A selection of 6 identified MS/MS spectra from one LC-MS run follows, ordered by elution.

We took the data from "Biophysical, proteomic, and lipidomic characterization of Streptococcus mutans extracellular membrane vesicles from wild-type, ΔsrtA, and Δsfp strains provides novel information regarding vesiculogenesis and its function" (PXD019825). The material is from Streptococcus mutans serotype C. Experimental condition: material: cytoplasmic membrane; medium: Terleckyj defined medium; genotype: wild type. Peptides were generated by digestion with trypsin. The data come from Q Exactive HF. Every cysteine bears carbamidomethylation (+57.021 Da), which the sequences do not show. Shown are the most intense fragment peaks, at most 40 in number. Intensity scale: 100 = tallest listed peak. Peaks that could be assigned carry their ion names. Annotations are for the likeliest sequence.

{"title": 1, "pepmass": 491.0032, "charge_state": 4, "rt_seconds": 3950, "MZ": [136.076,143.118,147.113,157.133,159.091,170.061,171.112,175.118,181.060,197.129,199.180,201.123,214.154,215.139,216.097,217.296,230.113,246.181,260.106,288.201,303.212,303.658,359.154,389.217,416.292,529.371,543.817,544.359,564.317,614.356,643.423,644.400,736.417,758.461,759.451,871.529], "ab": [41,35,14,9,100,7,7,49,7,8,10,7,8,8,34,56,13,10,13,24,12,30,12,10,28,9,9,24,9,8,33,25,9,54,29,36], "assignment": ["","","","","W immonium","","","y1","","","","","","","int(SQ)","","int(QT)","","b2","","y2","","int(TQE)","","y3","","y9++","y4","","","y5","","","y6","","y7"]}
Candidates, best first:
  MQTQEAWSQIDVQLKR, confident
Mods: none
Protein's organism: Streptococcus mutans

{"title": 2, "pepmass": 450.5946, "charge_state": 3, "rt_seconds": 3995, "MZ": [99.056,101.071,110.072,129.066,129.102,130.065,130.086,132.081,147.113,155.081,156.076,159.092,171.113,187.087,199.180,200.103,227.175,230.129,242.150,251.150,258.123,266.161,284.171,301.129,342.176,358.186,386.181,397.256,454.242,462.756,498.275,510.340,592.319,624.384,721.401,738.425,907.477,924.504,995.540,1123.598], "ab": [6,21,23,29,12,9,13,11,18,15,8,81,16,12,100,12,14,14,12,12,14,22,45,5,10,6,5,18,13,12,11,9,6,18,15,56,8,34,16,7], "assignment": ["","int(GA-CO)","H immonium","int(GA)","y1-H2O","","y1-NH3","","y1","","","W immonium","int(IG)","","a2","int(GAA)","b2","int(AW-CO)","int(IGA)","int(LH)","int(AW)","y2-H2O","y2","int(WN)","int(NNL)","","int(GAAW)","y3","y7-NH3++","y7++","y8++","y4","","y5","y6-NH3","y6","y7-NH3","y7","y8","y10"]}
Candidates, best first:
  IIGAAWNNLLHK, confident
Mods: none
Protein's organism: Streptococcus mutans

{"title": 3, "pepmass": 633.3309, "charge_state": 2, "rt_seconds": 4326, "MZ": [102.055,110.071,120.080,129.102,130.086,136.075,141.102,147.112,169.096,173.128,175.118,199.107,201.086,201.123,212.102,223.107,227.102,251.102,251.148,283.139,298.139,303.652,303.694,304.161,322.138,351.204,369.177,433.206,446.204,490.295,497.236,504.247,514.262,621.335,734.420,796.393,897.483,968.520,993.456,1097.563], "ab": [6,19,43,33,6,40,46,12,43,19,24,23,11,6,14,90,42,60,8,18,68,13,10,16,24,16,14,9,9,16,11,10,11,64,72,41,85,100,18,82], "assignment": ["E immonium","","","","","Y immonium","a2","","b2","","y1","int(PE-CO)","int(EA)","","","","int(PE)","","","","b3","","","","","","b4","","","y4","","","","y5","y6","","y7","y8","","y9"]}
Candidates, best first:
  APEAYLMTLTR, confident
Mods: none
Protein's organism: Streptococcus mutans

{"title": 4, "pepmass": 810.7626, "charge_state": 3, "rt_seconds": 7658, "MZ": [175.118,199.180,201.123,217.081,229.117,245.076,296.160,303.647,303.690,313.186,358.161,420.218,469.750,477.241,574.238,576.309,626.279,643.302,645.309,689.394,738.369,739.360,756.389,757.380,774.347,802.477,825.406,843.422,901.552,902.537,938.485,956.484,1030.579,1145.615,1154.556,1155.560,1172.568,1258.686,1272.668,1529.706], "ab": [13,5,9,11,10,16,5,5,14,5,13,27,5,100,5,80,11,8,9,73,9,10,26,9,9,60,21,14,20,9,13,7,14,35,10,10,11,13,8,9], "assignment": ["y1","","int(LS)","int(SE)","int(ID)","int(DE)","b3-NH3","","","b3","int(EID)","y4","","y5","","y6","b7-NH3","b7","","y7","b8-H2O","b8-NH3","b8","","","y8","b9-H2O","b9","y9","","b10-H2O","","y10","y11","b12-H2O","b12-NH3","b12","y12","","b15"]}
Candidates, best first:
  QALSDAGLSLSEIDEVILVGGSTR, confident
Mods: none
Protein's organism: Streptococcus mutans

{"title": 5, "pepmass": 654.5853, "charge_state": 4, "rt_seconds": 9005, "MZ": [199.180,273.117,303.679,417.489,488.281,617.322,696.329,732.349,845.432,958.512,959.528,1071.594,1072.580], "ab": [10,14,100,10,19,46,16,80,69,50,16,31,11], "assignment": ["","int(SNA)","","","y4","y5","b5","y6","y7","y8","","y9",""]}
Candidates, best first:
  IYQQYFMVSNAAQLLIDEALER, fairly confident
Mods: none
Protein's organism: Streptococcus mutans

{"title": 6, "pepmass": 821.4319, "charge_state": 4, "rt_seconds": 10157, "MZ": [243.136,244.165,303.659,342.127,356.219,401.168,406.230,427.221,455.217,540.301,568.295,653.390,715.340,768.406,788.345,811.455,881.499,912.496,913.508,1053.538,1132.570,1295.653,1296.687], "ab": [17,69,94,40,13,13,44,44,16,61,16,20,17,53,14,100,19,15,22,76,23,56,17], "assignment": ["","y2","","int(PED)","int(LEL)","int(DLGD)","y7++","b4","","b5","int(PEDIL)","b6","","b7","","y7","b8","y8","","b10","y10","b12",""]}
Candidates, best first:
  SPLELIDLGDIELLMLQQEGYTPEDILPK, fairly confident
Mods: none
Protein's organism: Streptococcus mutans